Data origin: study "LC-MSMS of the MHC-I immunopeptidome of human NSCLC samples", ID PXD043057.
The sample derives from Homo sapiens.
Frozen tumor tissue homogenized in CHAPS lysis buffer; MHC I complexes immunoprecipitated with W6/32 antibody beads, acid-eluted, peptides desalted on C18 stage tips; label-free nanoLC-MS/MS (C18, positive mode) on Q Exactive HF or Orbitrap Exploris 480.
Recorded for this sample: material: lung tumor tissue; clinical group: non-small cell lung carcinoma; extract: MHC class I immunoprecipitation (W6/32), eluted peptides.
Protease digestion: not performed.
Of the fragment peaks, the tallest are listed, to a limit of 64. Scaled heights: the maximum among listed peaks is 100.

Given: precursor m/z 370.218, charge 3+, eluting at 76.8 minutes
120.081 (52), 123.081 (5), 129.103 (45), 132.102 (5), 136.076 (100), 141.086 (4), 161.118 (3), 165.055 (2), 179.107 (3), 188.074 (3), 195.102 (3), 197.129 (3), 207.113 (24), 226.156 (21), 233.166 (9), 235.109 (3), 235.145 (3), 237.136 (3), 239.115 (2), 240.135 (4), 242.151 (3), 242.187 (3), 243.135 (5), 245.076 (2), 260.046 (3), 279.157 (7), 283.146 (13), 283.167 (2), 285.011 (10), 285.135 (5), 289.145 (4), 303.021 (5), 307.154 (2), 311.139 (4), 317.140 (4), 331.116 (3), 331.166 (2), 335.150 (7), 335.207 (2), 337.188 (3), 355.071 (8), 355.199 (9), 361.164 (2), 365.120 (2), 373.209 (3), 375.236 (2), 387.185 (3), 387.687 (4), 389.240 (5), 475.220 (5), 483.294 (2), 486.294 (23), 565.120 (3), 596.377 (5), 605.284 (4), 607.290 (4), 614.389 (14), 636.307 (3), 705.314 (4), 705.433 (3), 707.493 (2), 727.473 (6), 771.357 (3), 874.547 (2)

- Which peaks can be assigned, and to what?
  y1 +L at 132.102, y3 +KE at 389.240, y4 +P at 486.294, y5 +K at 614.389, y6 +L at 727.473, y7 +F at 874.547, b2 +AY at 235.109, y2-H2O at 243.135, y5-H2O at 596.377, a2 at 207.113, int. KP at 226.156, int. LK at 242.187, int. YF-CO at 283.146, int. YF at 311.139, int. PKE-H2O at 337.188, int. PKE at 355.199, int. KPKE at 483.294, immonium F at 120.081, immonium Y at 136.076

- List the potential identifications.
  - AYFLKPKEL, 0.99

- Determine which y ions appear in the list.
  y1, y3, y4, y5, y6 and y7.